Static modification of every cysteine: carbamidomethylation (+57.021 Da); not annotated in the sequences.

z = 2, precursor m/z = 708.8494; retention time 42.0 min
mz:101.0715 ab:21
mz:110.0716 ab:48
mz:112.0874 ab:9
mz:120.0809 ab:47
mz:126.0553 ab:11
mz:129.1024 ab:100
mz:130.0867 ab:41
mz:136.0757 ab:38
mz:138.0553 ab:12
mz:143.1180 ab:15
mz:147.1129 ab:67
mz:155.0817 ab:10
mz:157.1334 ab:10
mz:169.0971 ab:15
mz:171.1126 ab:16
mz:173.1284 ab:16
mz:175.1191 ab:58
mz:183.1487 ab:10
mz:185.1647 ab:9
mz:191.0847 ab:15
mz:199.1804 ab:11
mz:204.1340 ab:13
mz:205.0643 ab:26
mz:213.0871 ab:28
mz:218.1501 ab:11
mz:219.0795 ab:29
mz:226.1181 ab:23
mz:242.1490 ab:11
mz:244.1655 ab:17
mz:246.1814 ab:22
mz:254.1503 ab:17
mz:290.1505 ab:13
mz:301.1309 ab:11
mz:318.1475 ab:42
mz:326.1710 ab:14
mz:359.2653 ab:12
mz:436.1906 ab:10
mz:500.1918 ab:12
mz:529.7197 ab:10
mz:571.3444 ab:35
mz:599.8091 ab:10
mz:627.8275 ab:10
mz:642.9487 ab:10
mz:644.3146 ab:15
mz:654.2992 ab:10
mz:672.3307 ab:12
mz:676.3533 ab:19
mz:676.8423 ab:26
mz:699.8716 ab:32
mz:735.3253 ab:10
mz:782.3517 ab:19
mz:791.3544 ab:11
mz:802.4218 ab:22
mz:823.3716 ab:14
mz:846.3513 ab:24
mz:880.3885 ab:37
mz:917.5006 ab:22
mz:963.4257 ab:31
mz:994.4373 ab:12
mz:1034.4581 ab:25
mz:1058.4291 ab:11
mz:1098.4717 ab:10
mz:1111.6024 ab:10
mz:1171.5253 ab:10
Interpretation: M[+15.9949]ASGHAFQPDLVK (confident, 99%)
Modified residues: oxidation on M1 | Matched intensity: 46% | Protein: Acetoacetyl-CoA synthetase (AACS, Q86V21) | Location: 589-601 | Precursor neutral mass: 1415.684 Da
Fragment matches:
mz:101.0715 ab:21 [imm Q]
mz:110.0716 ab:48 [imm H]
mz:112.0874 ab:9 [?]
mz:120.0809 ab:47 [imm F]
mz:126.0553 ab:11 [?]
mz:129.1024 ab:100 [y1-H2O+]
mz:130.0867 ab:41 [y1-NH3+]
mz:136.0757 ab:38 [?]
mz:138.0553 ab:12 [?]
mz:143.1180 ab:15 [?]
mz:147.1129 ab:67 [y1+]
mz:155.0817 ab:10 [b2-CH4SO+]
mz:157.1334 ab:10 [?]
mz:169.0971 ab:15 [?]
mz:171.1126 ab:16 [?]
mz:173.1284 ab:16 [?]
mz:175.1191 ab:58 [?]
mz:183.1487 ab:10 [?]
mz:185.1647 ab:9 [?]
mz:191.0847 ab:15 [a2+]
mz:199.1804 ab:11 [?]
mz:204.1340 ab:13 [?]
mz:205.0643 ab:26 [?]
mz:213.0871 ab:28 [?]
mz:218.1501 ab:11 [?]
mz:219.0795 ab:29 [b2+]
mz:226.1181 ab:23 [?]
mz:242.1490 ab:11 [?]
mz:244.1655 ab:17 [?]
mz:246.1814 ab:22 [y2+]
mz:254.1503 ab:17 [?]
mz:290.1505 ab:13 [?]
mz:301.1309 ab:11 [?]
mz:318.1475 ab:42 [?]
mz:326.1710 ab:14 [internal PDL]
mz:359.2653 ab:12 [y3+]
mz:436.1906 ab:10 [b5-CH4SO+]
mz:500.1918 ab:12 [b5+]
mz:529.7197 ab:10 [b10++]
mz:571.3444 ab:35 [y5+]
mz:599.8091 ab:10 [y11++]
mz:627.8275 ab:10 [?]
mz:642.9487 ab:10 [?]
mz:644.3146 ab:15 [?]
mz:654.2992 ab:10 [b7-CH4SO+]
mz:672.3307 ab:12 [?]
mz:676.3533 ab:19 [?]
mz:676.8423 ab:26 [?]
mz:699.8716 ab:32 [?]
mz:735.3253 ab:10 [?]
mz:782.3517 ab:19 [b8-CH4SO+]
mz:791.3544 ab:11 [?]
mz:802.4218 ab:22 [?]
mz:823.3716 ab:14 [?]
mz:846.3513 ab:24 [b8+]
mz:880.3885 ab:37 [?]
mz:917.5006 ab:22 [y8+]
mz:963.4257 ab:31 [?]
mz:994.4373 ab:12 [b10-CH4SO+]
mz:1034.4581 ab:25 [?]
mz:1058.4291 ab:11 [b10+]
mz:1098.4717 ab:10 [?]
mz:1111.6024 ab:10 [y10+]
mz:1171.5253 ab:10 [b11+]

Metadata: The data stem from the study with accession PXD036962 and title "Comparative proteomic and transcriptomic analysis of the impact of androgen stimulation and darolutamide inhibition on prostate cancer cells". The sample was prepared from Homo sapiens. Sample conditions: strain: VCaP; material: prostate cancer cell line. The digestion used trypsin. Setup: Q Exactive Plus, HCD.